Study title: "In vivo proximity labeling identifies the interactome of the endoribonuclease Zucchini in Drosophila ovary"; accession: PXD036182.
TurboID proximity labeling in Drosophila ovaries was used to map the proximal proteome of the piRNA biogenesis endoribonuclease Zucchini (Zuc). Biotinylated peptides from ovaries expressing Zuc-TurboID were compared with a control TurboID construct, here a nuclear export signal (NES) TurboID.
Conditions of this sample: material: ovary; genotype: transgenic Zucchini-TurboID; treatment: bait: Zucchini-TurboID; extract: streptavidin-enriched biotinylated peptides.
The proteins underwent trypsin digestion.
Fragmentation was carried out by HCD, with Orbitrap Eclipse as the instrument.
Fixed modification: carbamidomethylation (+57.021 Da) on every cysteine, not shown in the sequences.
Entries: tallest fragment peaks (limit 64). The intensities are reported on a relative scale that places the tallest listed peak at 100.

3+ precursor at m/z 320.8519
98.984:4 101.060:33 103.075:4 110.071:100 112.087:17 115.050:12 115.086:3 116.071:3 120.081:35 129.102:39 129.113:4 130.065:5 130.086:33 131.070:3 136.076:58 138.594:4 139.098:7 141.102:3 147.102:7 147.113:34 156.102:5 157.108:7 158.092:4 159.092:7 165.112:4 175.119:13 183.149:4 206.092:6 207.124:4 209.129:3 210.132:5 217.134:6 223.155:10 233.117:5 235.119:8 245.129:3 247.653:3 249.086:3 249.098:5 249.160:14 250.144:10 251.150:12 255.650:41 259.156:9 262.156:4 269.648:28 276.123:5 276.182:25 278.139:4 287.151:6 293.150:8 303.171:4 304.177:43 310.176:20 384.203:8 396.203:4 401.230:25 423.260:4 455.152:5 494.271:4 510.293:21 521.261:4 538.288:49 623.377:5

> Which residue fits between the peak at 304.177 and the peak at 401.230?
Peak-to-peak difference 97.053; matches proline (P), residue mass 97.053.

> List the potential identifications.
RFPHLYK (99%)

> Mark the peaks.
[(110.071, "imm. H"), (112.087, "imm. R-NH3"), (120.081, "imm. F"), (129.102, "y1-H2O"), (129.113, "a1"), (130.086, "y1-NH3"), (136.076, "imm. Y"), (147.113, "y1"), (207.124, "internal PH-CO"), (217.134, "internal FP-CO"), (223.155, "internal HL-CO"), (235.119, "internal PH"), (245.129, "internal FP"), (251.150, "internal HL"), (269.648, "b4²⁺"), (276.182, "a2"), (287.151, "b2-NH3"), (293.150, "y2-NH3"), (304.177, "b2"), (310.176, "y2"), (384.203, "b3-NH3"), (401.230, "b3"), (423.260, "y3"), (510.293, "a4"), (521.261, "b4-NH3"), (538.288, "b4")]

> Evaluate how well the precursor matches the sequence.
The m/z should be 320.8520 in theory, so the error is -0.3 ppm.